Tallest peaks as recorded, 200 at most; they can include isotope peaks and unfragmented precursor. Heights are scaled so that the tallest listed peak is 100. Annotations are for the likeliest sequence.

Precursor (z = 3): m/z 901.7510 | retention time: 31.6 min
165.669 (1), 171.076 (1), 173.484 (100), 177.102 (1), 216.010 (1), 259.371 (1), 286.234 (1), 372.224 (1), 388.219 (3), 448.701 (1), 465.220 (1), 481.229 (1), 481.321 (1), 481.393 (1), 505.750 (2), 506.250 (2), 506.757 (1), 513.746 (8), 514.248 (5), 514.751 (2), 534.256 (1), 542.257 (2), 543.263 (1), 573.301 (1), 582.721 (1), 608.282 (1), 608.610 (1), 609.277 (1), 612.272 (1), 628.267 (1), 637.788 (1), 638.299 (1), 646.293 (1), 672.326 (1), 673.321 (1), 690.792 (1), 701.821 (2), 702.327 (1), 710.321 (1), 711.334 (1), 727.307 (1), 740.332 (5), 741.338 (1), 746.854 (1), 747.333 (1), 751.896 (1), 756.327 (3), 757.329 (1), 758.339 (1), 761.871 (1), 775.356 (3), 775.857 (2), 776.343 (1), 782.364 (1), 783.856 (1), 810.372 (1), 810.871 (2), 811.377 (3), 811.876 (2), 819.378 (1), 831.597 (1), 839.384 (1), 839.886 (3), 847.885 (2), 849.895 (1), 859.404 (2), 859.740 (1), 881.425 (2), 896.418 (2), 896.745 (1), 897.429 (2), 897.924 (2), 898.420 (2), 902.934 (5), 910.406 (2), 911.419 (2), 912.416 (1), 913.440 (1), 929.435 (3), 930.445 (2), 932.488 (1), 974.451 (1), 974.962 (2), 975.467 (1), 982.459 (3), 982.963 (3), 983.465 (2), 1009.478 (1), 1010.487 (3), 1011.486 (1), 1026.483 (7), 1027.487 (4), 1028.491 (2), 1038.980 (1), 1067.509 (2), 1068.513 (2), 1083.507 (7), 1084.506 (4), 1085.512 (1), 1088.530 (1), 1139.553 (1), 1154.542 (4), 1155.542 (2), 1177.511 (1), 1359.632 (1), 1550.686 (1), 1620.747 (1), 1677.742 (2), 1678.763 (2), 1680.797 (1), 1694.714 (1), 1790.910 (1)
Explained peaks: y4 (388.219), y6 +GQ (573.301), y10 (929.435), y10^2 (465.220), y11 +P (1026.483), y11^2 (513.746), y12 +G (1083.507), y12^2 (542.257), y13 +A (1154.542), y20^2 (897.429), y22^2 +P[+15.9949]G (982.459), b8 (740.332), b10 +P[+15.9949]G (910.406), b13 +PP[+15.9949]G (1177.511), b14^2 +P (637.788), b15^2 +A (673.321), b16^2 +G (701.821), b17^2 +F (775.356), b18 +A (1620.747), b18^2 (810.871), b19 +G (1677.742), b19^2 (839.384), y18-NH3^2 (783.856), y19-H2O^2 (839.886), int PGDRGE (612.272), y11^2+i (514.248), y11^2+2i (514.751), b16^2+i (702.327), b8+i (741.338), b17^2+i (775.857), b18^2+i (811.377), b18^2+2i (811.876), y20^2+i (897.924), y20^2+2i (898.420), y10+i (930.445), y22^2+i (982.963), y22^2+2i (983.465), y11+i (1027.487), y11+2i (1028.491), y12+i (1084.506), y12+2i (1085.512), y13+i (1155.542)
Candidate: GAPGDRGEP[+15.9949]GPP[+15.9949]GPAGFAGPP[+15.9949]GADGQP[+15.9949]GAK
Conf.: 40%
Competing matches: GAPGDRGEP[+15.9949]GP[+15.9949]PGPAGFAGPP[+15.9949]GADGQP[+15.9949]GAK (prob. 15%); GAP[+15.9949]GDRGEPGPP[+15.9949]GPAGFAGPP[+15.9949]GADGQP[+15.9949]GAK (prob. 10%); none of these (prob. 35%)
Too few site-determining ions to place the modification firmly.
Observed mass: 2702.231 Da

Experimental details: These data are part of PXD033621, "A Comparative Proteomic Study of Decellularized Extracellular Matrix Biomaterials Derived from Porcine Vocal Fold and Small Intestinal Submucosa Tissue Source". The analysed material came from Sus scrofa. Sample details: material: vocal fold; treatment: native (not decellularized). Peptides were produced with trypsin as the protease. Instrument | Orbitrap Fusion.